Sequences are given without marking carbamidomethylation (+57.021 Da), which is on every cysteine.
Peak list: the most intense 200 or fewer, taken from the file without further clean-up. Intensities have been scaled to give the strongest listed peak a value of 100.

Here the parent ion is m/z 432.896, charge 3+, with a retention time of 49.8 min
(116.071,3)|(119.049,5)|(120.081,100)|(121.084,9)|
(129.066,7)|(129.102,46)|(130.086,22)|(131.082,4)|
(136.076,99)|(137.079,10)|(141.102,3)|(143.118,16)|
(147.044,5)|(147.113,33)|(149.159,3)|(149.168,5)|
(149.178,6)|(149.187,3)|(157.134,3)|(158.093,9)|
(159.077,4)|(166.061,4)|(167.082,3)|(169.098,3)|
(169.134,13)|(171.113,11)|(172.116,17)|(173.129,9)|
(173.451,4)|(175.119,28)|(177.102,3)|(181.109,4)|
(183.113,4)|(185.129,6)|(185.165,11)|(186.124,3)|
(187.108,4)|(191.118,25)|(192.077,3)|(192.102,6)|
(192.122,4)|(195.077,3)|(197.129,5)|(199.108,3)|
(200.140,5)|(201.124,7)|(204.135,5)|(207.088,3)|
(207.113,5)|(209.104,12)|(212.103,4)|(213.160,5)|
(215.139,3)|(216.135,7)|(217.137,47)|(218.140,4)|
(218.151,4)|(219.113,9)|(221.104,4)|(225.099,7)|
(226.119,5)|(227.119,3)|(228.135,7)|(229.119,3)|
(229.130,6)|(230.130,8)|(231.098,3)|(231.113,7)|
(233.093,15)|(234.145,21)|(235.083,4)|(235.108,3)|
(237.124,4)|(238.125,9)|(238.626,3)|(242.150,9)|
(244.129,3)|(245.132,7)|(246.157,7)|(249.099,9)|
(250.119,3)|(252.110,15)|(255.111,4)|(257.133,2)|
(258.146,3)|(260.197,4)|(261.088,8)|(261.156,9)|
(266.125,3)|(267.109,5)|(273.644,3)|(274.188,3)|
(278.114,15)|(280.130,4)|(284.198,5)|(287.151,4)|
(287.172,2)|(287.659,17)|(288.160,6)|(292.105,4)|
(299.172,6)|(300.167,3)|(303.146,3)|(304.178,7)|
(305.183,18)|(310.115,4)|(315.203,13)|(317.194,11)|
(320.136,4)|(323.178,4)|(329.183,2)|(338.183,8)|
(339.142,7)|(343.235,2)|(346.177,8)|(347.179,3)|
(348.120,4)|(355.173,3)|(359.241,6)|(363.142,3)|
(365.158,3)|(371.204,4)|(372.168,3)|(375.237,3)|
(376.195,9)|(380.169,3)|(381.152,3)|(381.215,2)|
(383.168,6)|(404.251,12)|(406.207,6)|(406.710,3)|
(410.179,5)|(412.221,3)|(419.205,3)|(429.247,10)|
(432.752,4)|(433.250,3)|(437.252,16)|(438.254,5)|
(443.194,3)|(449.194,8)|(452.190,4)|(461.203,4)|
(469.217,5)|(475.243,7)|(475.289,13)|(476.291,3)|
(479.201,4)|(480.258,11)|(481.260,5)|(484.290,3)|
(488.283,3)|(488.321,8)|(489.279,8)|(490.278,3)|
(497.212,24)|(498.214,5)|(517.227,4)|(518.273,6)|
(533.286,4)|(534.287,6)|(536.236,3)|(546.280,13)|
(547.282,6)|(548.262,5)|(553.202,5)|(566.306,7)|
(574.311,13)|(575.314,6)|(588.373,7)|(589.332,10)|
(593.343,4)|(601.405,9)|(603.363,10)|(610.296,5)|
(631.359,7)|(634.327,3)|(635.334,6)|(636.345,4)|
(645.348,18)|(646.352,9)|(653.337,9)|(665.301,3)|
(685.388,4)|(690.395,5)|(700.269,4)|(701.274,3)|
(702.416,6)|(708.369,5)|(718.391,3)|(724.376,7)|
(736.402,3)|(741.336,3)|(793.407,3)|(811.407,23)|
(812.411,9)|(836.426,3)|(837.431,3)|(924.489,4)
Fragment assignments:
- y1+ +K, 147.113
- y2+ +A, 218.151
- y3+ +P, 315.203
- y4+ +N, 429.247
- y5+ +H, 566.306
- y6+ +S, 653.337
- y7+ +A, 724.376
- y8+ +S, 811.407
- y8++, 406.207
- y9+ +I, 924.489
- b2+ +AG, 129.066
- b3+ +I, 242.150
- y1-H2O+, 129.102
- y1-NH3+, 130.086
- y2-H2O+, 200.140
- y2-NH3+, 201.124
- y4-NH3+, 412.221
- y8++ iso1, 406.710
- y8+ iso1, 812.411
Likeliest peptide: AGIMISASHNPAK (confidence 90%)
PTMs: none
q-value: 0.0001
Stretches of unproven order: A1-G2
Probably mixed in: NHQHFFIGGSR (3+, m/z 433.88): y1+ 175.119, b2+ 252.110, y4+ 376.195, b3+ 380.169, y5+ 489.279, b4+ 517.227, y6+ 636.345

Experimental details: Origin (species): Fusobacterium nucleatum subsp. nucleatum ATCC 23726. Conditions of this sample: strain: ATCC 23726; material: cells; genome: NZ_CP028109.1. Peptides were generated by digestion with trypsin. Acquisition details: instrument Orbitrap Fusion, fragmentation HCD.